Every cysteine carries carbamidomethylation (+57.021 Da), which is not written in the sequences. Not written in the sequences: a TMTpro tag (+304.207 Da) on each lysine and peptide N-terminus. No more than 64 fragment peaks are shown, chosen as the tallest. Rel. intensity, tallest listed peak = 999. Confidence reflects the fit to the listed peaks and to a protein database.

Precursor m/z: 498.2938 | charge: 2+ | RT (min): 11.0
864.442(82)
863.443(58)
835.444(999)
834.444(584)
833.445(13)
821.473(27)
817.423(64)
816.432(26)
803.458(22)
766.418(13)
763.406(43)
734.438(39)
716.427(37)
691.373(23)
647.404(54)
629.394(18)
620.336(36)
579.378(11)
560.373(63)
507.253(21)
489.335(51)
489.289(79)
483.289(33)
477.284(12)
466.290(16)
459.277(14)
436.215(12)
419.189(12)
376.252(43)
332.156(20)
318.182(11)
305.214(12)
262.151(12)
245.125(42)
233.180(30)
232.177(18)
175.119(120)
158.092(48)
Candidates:
- ALASSSR | 0.99
Modifications: only the fixed ones | Chemical formula: C35[13C]7H75N11[15N]2O14 | Monoisotopic mass: 994.5732 Da | Intensity explained: 27% | Cleavage: one end was not made by the enzyme | Stretches of unproven order: none
Marked peaks: 158.092 is y1-17; 175.119 is y1; 245.125 is y2-17; 262.151 is y2; 305.214 is tag ion; 332.156 is y3-17; 376.252 is b1; 419.189 is y4-17; 436.215 is y4; 489.289 is precursor-18^2+; 489.335 is b2; 507.253 is y5; 560.373 is b3; 620.336 is y6; 629.394 is b4-18; 647.404 is b4; 716.427 is b5-18; 734.438 is b5; 803.458 is b6-18; 821.473 is b6

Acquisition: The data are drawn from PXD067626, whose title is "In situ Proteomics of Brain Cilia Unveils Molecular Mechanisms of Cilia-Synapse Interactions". Species of origin: Mus musculus. Conditions of this sample: extract: streptavidin-enriched biotinylated proteins; fraction: fraction 6. Digestion enzyme: trypsin. Tandem mass spectra were obtained by HCD.